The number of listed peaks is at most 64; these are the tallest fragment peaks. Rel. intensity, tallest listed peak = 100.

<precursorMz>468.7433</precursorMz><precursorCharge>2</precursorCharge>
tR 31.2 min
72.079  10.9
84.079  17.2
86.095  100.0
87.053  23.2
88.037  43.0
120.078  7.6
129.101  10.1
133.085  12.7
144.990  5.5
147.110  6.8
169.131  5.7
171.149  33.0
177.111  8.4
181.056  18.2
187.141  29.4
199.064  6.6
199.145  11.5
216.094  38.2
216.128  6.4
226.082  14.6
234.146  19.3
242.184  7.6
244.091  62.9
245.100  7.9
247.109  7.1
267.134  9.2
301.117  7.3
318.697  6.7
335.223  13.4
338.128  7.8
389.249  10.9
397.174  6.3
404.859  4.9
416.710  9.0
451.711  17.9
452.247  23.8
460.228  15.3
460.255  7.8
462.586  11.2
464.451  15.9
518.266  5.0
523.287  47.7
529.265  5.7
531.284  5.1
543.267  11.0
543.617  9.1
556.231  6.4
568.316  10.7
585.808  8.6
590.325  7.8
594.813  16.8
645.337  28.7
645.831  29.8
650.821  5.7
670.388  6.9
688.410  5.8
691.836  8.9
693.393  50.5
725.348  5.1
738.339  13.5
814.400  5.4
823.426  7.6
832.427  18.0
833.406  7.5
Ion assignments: 147.110: y1 | 234.146: y2 | 452.247: y4 | 523.287: y5 | 693.393: y7 | 244.091: b2 | 301.117: b3 | 129.101: y1-H2O | 226.082: b2-H2O | 397.174: b4-NH3 | 216.094: a2 | 460.228: precursor-NH3++ | 84.079: imm(K-NH3) | 86.095: imm(L/I) | 120.078: imm(F)
Putative peptide: NEGLAFASK
ID confidence: 99%
Close rivals: none
Modified residues: none; Theoretical neutral mass: 935.4712 Da; Matched intensity: 42%; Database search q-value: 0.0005; Protein match: monodehydroascorbate reductase (NADH) (L484_013778, W9QI51); Location: 453-461; Precursor neutral mass: 935.472 Da; Stretches of unproven order: N1-E2, F6-A7

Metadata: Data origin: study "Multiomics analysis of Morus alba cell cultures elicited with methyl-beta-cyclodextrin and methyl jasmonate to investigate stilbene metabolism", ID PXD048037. Sample origin: Morus alba. Cleaved with trypsin. Measured on 6550 iFunnel Q-TOF LC/MS (CID).